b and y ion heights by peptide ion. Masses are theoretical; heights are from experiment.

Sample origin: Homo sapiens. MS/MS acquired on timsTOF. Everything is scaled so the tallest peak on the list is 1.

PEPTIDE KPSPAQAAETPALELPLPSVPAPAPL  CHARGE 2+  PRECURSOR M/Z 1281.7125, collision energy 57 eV
397.245,0.69 (y4)
468.282,0.64 (y5)
565.334,1.00 (y6)
664.403,0.36 (y7)
751.410,0.79 (b8)
848.488,0.94 (y9)
880.452,0.73 (b9)
981.500,0.79 (b10)
1058.625,0.67 (y11)
1149.590,0.12 (b12)
1171.708,0.16 (y12)
1262.674,0.67 (b13)
1391.717,0.27 (b14)

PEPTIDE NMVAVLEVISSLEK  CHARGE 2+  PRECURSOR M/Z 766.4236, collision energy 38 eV
276.155,0.58 (y2)
345.159,1.00 (b3)
416.196,0.39 (b4)
476.271,0.25 (y4)
515.265,0.13 (b5)
563.304,0.28 (y5)
628.349,0.18 (b6)
676.388,0.47 (y6)
775.456,0.34 (y7)
904.499,0.30 (y8)
1017.583,0.23 (y9)
1116.651,0.18 (y10)
1187.688,0.21 (y11)
1286.757,0.16 (y12)

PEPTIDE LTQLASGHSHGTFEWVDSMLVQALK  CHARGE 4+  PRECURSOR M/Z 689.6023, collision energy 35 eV
343.198,0.22 (b3)
448.235,0.94 (b9^2)
459.293,0.72 (y4)
552.310,0.50 (y10^2)
558.361,1.00 (y5)
671.445,0.94 (y6)
733.855,0.77 (b14^2)
802.486,0.29 (y7)
826.894,0.66 (b15^2)
876.429,0.49 (b16^2)
889.518,0.59 (y8)
977.458,0.72 (b18^2)
1004.544,0.60 (y9)
1032.522,0.06 (b10)
1103.613,0.34 (y10)
1149.055,0.52 (b21^2)

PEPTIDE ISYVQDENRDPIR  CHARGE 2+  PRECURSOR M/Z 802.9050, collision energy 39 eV
364.187,0.50 (b3)
385.256,1.00 (y3)
706.341,0.32 (b6)
899.469,0.28 (y7)
949.426,0.30 (b8)
1014.496,0.34 (y8)
1105.527,0.21 (b9)
1220.554,0.37 (b10)